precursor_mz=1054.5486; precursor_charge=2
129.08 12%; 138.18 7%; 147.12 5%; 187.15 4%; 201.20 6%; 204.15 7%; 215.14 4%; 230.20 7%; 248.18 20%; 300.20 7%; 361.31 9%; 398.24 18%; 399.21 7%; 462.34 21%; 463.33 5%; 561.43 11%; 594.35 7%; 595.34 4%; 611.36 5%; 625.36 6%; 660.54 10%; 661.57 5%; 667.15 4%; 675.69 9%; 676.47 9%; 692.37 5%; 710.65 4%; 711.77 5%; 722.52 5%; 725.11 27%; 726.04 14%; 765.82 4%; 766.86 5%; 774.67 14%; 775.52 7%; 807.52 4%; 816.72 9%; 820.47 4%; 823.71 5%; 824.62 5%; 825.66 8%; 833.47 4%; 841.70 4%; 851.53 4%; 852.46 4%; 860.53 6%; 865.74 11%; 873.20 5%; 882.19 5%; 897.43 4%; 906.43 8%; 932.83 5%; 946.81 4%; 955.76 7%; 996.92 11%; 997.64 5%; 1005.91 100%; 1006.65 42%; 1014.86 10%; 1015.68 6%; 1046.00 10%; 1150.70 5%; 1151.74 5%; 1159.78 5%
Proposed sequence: KAES[Phospho]PVKEEAVAEVVTITK [99%]
Formula: C89H155N22O34P
Mass error: +0.6 ppm
Backbone bonds with an ion: 10 of 18
Protein match: Neurofilament medium polypeptide (NEFM, P07197)
Location: 733-751
Neutral mass: 2107.083 Da
Peak identities: 1005.91 parent-H3PO4++, 725.11 b13++, 462.34 y4, 248.18 y2, 398.24 b4-H3PO4, 774.67 b14++, 129.08 y1-H2O, 561.43 y5, 660.54 y6, 361.31 y3, 825.66 b16-H3PO4++, 230.20 y2-H2O, 594.35 b6-H3PO4, 860.53 y8, 611.36 b12-H3PO4++, 147.12 y1, 463.33 y4 isotope, 722.52 b7-H3PO4, 661.57 y6 isotope, 1150.70 b11-H3PO4, 692.37 b6, 1159.78 y11, 851.53 b8-H3PO4, 820.47 b7

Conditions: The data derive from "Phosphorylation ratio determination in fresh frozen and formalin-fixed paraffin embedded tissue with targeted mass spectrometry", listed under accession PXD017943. Sample: Homo sapiens. Experimental condition: material: fresh frozen brain tissue; clinical group: normal brain. The data come from Orbitrap Fusion Lumos. Fragment tolerance: 0.5 m/z.